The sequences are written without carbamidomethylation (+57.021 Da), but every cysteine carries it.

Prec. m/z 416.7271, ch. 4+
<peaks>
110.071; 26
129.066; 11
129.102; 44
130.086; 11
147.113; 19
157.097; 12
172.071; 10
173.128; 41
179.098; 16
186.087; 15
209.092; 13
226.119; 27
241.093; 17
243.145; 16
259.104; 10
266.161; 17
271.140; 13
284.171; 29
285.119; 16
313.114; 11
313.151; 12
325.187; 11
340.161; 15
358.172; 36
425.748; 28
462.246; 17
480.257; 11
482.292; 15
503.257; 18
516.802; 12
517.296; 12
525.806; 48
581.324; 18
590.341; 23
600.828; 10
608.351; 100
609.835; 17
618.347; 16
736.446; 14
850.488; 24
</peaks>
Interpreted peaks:
mz,ion
147.113,y1
284.171,y2
608.351,y5
736.446,y6
850.488,y7
425.748,y7++
482.292,y8++
525.806,y9++
618.347,y11++
157.097,b2
271.140,b3
358.172,b4
130.086,y1-NH3
266.161,y2-H2O
516.802,y9-H2O++
517.296,y9-NH3++
581.324,y10-NH3++
609.835,y11-NH3++
340.161,b4-H2O
129.102,a2
243.145,a3
129.066,AG internal
172.071,GN internal
186.087,GQ internal
241.093,GNS-H2O internal
259.104,GNS internal
325.187,PNI internal
462.246,PNIH internal
110.071,imm. H
Matches:
1) VGNSAGQSLNKPNIHK 0.99
Modifications: none
Formula: C70H118N24O23
Calculated monoisotopic mass: 1662.8802 Da
Precursor error: -0.5 ppm
Matched intensity: 76%
Stretches of unproven order: V1-G2, G6-Q7, P12-I14

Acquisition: Conditions of this sample: run type: standard. Dissociation method: HCD. The sample consists of synthetic peptides.